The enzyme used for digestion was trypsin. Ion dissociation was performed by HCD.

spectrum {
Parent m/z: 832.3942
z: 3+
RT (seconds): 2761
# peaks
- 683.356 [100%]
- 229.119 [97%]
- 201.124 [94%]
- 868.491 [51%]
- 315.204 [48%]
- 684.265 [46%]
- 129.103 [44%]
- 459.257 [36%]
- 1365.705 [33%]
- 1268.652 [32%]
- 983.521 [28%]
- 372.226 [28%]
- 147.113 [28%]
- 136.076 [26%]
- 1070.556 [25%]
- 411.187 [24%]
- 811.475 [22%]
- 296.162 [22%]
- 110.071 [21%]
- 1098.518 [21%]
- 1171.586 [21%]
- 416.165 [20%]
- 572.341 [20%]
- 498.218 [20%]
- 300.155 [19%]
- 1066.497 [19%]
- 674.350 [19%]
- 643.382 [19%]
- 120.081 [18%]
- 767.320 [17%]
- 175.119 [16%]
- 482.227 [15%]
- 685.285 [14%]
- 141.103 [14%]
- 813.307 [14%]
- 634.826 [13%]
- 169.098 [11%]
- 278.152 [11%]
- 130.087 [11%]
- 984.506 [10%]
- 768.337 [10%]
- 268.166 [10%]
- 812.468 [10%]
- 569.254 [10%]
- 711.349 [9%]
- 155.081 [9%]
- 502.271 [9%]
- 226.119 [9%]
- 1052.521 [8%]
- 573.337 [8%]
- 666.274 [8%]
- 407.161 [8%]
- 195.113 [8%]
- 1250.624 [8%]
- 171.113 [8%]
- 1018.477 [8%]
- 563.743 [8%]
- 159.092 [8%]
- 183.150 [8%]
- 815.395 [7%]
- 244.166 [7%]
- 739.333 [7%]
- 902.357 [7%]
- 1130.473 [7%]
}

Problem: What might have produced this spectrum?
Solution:
  DLAPPTDASDM[Oxidation]PPTSDGPAALSGPAK 99%

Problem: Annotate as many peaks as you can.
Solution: y1-H2O (129.103), y1-NH3 (130.087), internal-AP-CO (141.103), y1 (147.113), internal-GP (155.081), internal-AP (169.098), internal-PP (195.113), a2 (201.124), internal-GPA (226.119), b2 (229.119), internal-PPT-H2O (278.152), internal-PPT (296.162), b3 (300.155), y3 (315.204), y4 (372.226), internal-PPTD (411.187), y5 (459.257), internal-PPTDA (482.227), internal-PPTSD (498.218), y6 (572.341), y14^2 (634.826), y7 (643.382), y15-H2O^2 (674.350), y15^2 (683.356), y9 (811.475), y10 (868.491), y11 (983.521), y12 (1070.556), y23^2 (1098.518), b11 (1130.473), y13 (1171.586), y14 (1268.652), y15 (1365.705)

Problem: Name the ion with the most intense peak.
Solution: The peak at m/z 683.356 belongs to y15^2, i.e. the last 15 residues (PPTSDGPAALSGPAK), charge 2+.

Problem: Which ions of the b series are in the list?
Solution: b2, b3 and b11.

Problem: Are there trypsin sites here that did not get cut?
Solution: No site was missed.